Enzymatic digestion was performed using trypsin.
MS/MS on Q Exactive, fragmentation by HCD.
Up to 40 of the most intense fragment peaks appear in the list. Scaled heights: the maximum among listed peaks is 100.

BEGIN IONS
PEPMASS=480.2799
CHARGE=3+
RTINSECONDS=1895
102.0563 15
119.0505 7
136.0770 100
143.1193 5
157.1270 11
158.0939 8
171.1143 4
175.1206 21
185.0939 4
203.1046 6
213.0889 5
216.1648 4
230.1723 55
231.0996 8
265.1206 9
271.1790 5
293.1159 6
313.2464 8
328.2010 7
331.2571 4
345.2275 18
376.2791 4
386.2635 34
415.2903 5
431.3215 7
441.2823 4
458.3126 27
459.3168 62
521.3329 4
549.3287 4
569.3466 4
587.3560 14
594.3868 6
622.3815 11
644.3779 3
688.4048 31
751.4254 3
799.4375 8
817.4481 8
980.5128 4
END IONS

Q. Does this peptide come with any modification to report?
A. Yes, the peptide is modified: a TMT 6/10/11-plex tag on K2.

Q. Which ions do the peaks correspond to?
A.
175.12	y1 +R
345.23	y3 +GL
458.31	y4 +L
587.36	y5 +E
688.40	y6 +T
817.45	y7 +E
980.51	y8 +Y
459.32	b2 +TK(tmt)
622.38	b3 +Y
751.43	b4 +E
158.09	y1-NH3
271.18	y2-NH3
328.20	y3-NH3
441.28	y4-NH3
569.35	y5-H2O
799.44	y7-H2O
431.32	a2
594.39	a3
143.12	internal LG-CO
171.11	internal LG
203.10	internal ET-CO
213.09	internal ET-H2O
231.10	internal ET
265.12	internal YE-CO
293.12	internal YE
521.33	internal K(tmt)Y
102.06	imm(E)
136.08	imm(Y)
230.17	whole tag

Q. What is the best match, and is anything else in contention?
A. TK(tmt)YETELGLR
Posterior probability: 99%

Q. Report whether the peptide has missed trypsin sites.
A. 1 skipped, after K2.